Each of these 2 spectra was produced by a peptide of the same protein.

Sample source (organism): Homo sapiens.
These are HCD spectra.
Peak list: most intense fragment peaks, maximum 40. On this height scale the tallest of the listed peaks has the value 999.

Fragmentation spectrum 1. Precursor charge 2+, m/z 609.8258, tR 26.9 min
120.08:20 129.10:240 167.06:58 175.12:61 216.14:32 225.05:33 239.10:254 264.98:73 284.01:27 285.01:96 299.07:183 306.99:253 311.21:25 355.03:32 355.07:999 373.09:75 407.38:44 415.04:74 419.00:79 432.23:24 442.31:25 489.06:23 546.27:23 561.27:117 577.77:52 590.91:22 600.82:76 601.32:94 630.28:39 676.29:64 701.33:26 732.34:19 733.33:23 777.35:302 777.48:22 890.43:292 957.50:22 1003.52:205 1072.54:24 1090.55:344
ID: KSILTDEQER
ID confidence: near certain, 99%
Peaks accounted for: 1090.55 (y9); 777.35 (y6); 890.43 (y7); 1003.52 (y8); 561.27 (y4); 601.32 (prec-18(2+) 13C); 600.82 (prec-18(2+)); 676.29 (y5); 175.12 (y1); 216.14 (b2); 442.31 (b4); 311.21 (b3-18); 1072.54 (y9-18); 432.23 (y3)

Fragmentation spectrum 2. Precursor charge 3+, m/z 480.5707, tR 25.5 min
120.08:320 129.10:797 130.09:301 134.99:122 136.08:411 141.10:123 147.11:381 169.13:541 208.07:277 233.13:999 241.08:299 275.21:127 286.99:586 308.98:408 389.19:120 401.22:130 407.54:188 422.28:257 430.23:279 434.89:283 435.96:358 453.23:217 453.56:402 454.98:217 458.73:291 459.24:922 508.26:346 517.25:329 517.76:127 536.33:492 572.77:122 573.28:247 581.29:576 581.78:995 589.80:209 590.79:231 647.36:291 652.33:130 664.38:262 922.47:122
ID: M[+15.9949]IQEEEQNFKK
ID confidence: near certain, 99%
Peaks accounted for: 233.13 (a2); 581.78 (y9-17(2+)); 459.24 (prec-64(3+)); 129.10 (y1-18); 581.29 (y9-18(2+)); 536.33 (y4); 147.11 (y1); 517.25 (y8-18(2+)); 120.08 (Imm-F); 130.09 (y1-17); 647.36 (y5-17); 664.38 (y5); 422.28 (y3); 275.21 (y2); 922.47 (y7); 389.19 (b3)

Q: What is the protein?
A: Probable E3 ubiquitin-protein ligase TRIML2 (TRIML2, Q8N7C3).

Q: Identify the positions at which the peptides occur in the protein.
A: KSILTDEQER (81-90), MIQEEEQNFKK (93-103).

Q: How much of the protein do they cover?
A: Sequence coverage: 21/437 residues, 5%.